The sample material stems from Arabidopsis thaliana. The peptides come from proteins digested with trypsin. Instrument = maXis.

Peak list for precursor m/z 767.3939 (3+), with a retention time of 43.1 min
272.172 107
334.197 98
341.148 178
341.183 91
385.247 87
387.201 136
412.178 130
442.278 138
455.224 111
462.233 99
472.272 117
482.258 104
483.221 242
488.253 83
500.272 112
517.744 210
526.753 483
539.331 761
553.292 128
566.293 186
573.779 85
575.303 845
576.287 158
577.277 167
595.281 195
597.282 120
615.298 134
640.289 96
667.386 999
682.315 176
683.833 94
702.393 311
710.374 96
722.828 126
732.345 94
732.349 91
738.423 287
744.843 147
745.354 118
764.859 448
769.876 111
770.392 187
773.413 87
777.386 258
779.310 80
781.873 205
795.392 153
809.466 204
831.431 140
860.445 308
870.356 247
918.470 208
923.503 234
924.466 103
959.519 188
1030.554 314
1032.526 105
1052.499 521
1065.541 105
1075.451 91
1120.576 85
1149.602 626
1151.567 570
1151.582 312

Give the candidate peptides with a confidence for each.
  DHQTLSIQEVPENAAPGQLPR	almost certain

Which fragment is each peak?
mz,ion
667.386,y6
575.303,y11^2
1149.602,y11
1151.567,b10
1052.499,b9
526.753,b9^2
738.423,y7
777.386,b7-18
483.221,internal PENAA
923.503,y9
517.744,b9-18^2
781.873,b14^2
809.466,y8
595.281,b5
566.293,y11-18^2
682.315,b6
577.277,b5-18
576.287,b10^2
795.392,b7
272.172,y2
462.233,b8^2
334.197,y6^2